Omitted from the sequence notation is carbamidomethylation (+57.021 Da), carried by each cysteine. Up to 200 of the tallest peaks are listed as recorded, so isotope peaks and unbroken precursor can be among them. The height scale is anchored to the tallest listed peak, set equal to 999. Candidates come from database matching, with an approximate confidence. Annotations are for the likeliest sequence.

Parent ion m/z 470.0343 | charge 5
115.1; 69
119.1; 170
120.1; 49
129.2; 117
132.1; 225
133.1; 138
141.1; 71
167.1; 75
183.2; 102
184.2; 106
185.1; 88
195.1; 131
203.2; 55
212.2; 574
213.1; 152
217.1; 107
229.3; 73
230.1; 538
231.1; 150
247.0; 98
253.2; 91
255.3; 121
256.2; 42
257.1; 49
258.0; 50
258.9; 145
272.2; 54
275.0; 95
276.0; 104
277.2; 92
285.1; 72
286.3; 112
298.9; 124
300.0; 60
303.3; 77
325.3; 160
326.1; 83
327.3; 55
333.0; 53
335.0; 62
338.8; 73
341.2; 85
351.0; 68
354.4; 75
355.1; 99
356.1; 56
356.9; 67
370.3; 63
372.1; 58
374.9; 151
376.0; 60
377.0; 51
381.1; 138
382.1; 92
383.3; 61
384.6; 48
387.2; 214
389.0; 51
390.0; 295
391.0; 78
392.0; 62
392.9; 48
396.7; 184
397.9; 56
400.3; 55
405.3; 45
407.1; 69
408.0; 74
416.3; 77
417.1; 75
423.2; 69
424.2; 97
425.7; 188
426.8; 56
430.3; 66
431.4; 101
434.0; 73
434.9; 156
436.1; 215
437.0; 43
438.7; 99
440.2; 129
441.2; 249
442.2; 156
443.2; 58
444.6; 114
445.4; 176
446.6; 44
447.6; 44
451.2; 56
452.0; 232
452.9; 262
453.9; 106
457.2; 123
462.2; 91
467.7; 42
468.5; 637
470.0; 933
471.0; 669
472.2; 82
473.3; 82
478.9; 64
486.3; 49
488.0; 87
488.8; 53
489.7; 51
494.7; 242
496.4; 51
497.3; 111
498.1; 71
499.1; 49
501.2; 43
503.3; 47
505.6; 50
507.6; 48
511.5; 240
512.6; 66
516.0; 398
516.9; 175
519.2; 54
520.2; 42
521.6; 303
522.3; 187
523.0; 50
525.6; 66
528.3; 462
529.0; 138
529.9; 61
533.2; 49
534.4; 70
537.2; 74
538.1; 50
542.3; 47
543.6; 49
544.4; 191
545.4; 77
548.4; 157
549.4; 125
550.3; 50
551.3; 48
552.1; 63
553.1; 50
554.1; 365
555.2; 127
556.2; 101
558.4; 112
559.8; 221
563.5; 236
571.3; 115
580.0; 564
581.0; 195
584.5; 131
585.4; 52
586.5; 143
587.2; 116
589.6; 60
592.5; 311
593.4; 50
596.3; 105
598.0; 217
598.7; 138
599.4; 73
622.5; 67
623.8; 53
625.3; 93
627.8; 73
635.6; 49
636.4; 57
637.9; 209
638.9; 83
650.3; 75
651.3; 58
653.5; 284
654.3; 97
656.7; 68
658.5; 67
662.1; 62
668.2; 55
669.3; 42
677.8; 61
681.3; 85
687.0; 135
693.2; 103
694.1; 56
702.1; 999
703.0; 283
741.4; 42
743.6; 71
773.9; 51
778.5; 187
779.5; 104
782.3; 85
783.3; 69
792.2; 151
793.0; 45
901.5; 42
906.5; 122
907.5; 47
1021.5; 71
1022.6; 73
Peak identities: y(3) = 431.4; y(4) = 544.4; y(5) = 681.3; y(6) = 778.5; y(7) = 906.5; y(8) = 1021.5; y(9) 2+ = 580.0; y(10) 2+ = 653.5; y(11) 2+ = 702.1; b(2) = 230.1; b(2)-H2O = 212.2; b(4)-H2O = 424.2; b(9) 2+ or y(12) 3+ = 521.6; y(4) iso1 = 545.4; y(6) iso1 = 779.5; y(7) iso1 = 907.5
Match: TQPN[Deamidated]LDNCPFHDQPHLKRK, low, 60%; or TQPNLDN[Deamidated]CPFHDQPHLKRK, very low, 20%; or anything else, very low, 20%
The doubt is over which residue is modified.

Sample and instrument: The biological material was derived from Homo sapiens. The study asks whether pregnancy-related proteins in cerebrospinal fluid are associated with preeclampsia. CSF collected at spinal anesthesia from preeclamptic women, normotensive pregnant women and non-pregnant women was compared by label-free proteomics. Conditions of this sample: material: cerebrospinal fluid. Protein cleavage by trypsin. Fragmentation was carried out by HCD, with Orbitrap Fusion Lumos as the instrument. Fragment tolerance: 0.5 m/z.